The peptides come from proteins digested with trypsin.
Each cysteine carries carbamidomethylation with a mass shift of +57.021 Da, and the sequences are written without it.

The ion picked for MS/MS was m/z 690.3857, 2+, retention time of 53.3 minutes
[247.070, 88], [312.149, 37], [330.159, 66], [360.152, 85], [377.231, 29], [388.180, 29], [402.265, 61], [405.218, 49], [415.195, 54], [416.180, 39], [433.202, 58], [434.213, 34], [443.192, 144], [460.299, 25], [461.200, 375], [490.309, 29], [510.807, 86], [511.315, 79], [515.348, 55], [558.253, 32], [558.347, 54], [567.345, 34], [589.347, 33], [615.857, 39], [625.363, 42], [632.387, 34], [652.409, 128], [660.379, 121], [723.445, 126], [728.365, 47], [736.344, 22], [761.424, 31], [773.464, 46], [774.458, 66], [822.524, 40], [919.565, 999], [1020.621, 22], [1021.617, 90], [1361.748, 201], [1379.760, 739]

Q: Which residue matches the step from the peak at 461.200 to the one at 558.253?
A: The gap equals 97.053 and corresponds to proline (P), which has a residue mass of 97.053.

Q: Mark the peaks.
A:
| m/z | ion |
|---|---|
| 247.070 | b2 |
| 312.149 | int(DLT-H2O) |
| 330.159 | int(DLT) |
| 360.152 | b3 |
| 402.265 | y4 |
| 405.218 | int(PVAH) |
| 433.202 | b8 2+ |
| 443.192 | b4-H2O |
| 461.200 | b4 |
| 510.807 | y10 2+ |
| 515.348 | y5 |
| 558.253 | b5 |
| 558.347 | y11-H2O 2+ |
| 567.345 | y11 2+ |
| 615.857 | y12-H2O 2+ |
| 652.409 | y6 |
| 723.445 | y7 |
| 728.365 | b7 |
| 822.524 | y8 |
| 919.565 | y9 |
| 1020.621 | y10 |
| 1379.760 | precursor |

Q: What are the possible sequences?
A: MDLTPVAHLAAIK (99%)

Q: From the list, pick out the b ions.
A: b2, b3, b4, b5, b7 and b8.